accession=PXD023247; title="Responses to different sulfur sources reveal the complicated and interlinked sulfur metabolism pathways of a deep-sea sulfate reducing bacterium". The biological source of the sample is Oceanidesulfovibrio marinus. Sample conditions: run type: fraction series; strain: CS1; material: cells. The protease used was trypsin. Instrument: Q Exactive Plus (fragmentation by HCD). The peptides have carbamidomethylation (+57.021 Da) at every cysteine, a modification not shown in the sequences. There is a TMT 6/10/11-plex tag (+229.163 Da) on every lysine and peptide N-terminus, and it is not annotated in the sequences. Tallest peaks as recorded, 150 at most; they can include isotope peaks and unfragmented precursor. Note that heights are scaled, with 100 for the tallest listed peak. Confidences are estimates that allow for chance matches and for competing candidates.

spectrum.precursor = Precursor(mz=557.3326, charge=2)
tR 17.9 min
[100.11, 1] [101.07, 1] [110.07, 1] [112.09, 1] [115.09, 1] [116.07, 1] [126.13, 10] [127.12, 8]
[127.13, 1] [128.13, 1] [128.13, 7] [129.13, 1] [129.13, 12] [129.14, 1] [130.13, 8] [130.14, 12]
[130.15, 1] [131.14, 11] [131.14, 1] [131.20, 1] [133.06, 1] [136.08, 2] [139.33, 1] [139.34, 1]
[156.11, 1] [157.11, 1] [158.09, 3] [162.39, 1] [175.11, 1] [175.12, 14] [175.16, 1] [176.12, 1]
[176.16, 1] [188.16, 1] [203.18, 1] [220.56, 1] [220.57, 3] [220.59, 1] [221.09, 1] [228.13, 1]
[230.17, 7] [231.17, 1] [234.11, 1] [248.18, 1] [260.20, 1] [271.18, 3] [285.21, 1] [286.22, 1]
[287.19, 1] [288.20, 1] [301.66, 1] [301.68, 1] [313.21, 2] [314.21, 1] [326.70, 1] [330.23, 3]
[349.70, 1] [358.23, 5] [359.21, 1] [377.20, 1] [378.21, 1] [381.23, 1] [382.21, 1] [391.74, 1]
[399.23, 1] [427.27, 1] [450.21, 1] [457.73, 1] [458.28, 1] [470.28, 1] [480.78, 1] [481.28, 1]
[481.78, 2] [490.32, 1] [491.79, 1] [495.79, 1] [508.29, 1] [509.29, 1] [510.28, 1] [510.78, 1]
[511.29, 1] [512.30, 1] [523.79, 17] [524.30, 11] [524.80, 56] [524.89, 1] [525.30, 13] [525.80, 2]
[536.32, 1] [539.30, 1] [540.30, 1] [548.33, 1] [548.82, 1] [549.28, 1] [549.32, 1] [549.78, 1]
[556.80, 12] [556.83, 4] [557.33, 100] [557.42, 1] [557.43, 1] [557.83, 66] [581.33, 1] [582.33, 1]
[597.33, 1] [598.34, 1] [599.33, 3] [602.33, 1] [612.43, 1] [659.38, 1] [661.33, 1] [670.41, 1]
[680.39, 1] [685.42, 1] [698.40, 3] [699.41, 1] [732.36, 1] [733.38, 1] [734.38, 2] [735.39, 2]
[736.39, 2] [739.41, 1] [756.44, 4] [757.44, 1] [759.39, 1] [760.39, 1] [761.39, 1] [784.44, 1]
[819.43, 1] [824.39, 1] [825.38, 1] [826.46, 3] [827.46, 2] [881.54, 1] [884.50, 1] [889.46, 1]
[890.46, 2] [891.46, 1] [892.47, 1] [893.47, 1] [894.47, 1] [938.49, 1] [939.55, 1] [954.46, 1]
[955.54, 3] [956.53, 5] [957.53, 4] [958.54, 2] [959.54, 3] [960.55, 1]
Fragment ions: 101.07: imm Q | 112.09: imm R-NH3 | 126.13: reporter ion | 127.12: reporter ion | 127.13: reporter ion | 128.13: reporter ion | 128.13: reporter ion | 129.13: reporter ion | 129.13: reporter ion | 129.14: reporter ion | 130.13: reporter ion | 130.14: reporter ion | 130.15: reporter ion | 131.14: reporter ion | 131.14: reporter ion | 157.11: y1-H2O | 158.09: y1-NH3 | 175.12: y1 | 176.12: y1 isotope | 230.17: cleaved tag | 231.17: cleaved tag isotope | 271.18: y2-NH3 | 287.19: b1 | 288.20: y2 | 330.23: a2 | 358.23: b2 | 399.23: y3-NH3 | 512.30: b4 | 548.33: parent-H2O++ | 548.82: parent-NH3++ | 557.33: parent++ | 557.83: parent++ isotope | 581.33: b5-H2O | 582.33: internal-PGSVQI | 599.33: b5 | 659.38: y6 | 670.41: a6 | 680.39: b6-H2O | 698.40: b6 | 699.41: b6 isotope | 739.41: y7-NH3 | 756.44: y7 | 757.44: y7 isotope | 826.46: b7 | 827.46: b7 isotope | 939.55: b8
Ranking:
* GAPGSVQIR, probability 99%
Share of listed intensity explained: 60%; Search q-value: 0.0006; Measured neutral mass: 1112.651 Da; Residues whose order the peaks leave open: none